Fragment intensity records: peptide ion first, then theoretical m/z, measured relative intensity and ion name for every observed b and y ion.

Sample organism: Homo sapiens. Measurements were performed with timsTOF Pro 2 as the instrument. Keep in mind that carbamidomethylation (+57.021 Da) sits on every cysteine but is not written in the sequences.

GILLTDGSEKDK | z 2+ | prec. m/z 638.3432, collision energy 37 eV
663.331,100 [y6] 778.358,57 [y7] 879.405,62 [y8] 992.490,92 [y9] 1014.547,90 [b10] 1105.573,54 [y10] 1129.573,67 [b11]

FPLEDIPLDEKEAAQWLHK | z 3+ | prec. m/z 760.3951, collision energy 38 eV
245.128,68 [b2] 284.172,73 [y2] 358.213,38 [b3] 487.255,42 [b4] 555.806,60 [y9(2+)] 583.335,42 [y4] 602.282,38 [b5] 620.328,73 [y10(2+)]
649.337,31 [b11(2+)] 711.394,39 [y5] 713.859,38 [b12(2+)] 715.366,45 [b6] 734.383,42 [y12(2+)] 782.431,80 [y6] 782.910,52 [y13(2+)] 839.452,83 [y14(2+)]
853.468,8 [y7] 896.965,55 [y15(2+)] 925.503,34 [b8] 961.486,47 [y16(2+)] 982.510,43 [y8] 998.507,34 [b17(2+)] 1018.028,58 [y17(2+)] 1040.530,30 [b9]
1066.555,100 [y18(2+)] 1067.036,55 [b18(2+)] 1110.605,39 [y9] 1169.573,19 [b10] 1297.667,24 [b11]

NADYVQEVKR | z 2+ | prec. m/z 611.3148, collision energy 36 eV
301.114,56 [b3] 303.214,26 [y2] 402.282,45 [y3] 464.178,50 [b4] 531.325,67 [y4] 563.246,23 [b5] 659.383,60 [y5] 758.452,100 [y6]
921.515,32 [y7] 1036.542,48 [y8] 1107.579,29 [y9]

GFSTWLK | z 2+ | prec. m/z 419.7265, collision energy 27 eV
205.097,55 [b2] 260.197,12 [y2] 446.276,19 [y3] 547.324,37 [y4] 634.356,100 [y5] 781.424,5 [y6]

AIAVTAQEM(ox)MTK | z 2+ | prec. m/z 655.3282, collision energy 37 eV
355.234,100 [b4] 526.236,33 [y4] 655.279,29 [y5] 655.377,59 [b7] 783.338,77 [y6] 854.375,46 [y7] 955.422,32 [y8] 1054.491,35 [y9]
1125.528,27 [y10]

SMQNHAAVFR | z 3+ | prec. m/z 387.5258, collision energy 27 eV
322.187,27 [y2] 335.142,34 [b6(2+)] 350.698,86 [y6(2+)] 407.720,80 [y7(2+)] 421.256,52 [y3] 471.749,56 [y8(2+)] 492.293,60 [y4] 537.269,22 [y9(2+)]
563.330,100 [y5] 598.240,38 [b5] 700.389,47 [y6] 814.432,46 [y7]

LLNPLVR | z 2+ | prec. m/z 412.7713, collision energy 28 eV
227.175,16 [b2] 274.187,30 [y2] 387.271,22 [y3] 484.324,53 [y4] 598.367,100 [y5] 711.451,29 [y6]

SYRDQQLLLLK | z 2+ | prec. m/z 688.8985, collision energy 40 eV
260.197,100 [y2] 373.281,63 [y3] 486.365,88 [y4] 650.289,57 [b5] 778.348,69 [b6] 855.566,33 [y7] 891.432,48 [b7] 970.593,26 [y8]
1004.516,69 [b8] 1117.600,88 [b9] 1230.684,53 [b10]

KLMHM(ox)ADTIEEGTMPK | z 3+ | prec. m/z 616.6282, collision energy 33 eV
244.166,34 [y2] 255.646,60 [b4(2+)] 375.206,25 [y3] 422.196,93 [b7(2+)] 472.720,100 [b8(2+)] 510.286,21 [b4] 533.275,35 [y5] 657.321,99 [b5]
658.305,86 [b11(2+)] 662.318,41 [y6] 728.358,34 [b6] 791.360,68 [y7] 843.385,38 [b7] 904.444,52 [y8] 944.433,29 [b8] 1005.492,24 [y9]
1120.519,27 [y10] 1191.556,21 [y11]

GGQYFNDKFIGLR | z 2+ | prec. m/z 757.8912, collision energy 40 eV
345.224,76 [y3] 406.172,24 [b4] 458.309,72 [y4] 553.241,63 [b5] 605.377,82 [y5] 733.472,78 [y6] 782.310,88 [b7] 848.499,88 [y7]
962.542,40 [y8] 1057.474,100 [b9] 1109.610,90 [y9] 1170.558,65 [b10] 1340.663,49 [b12]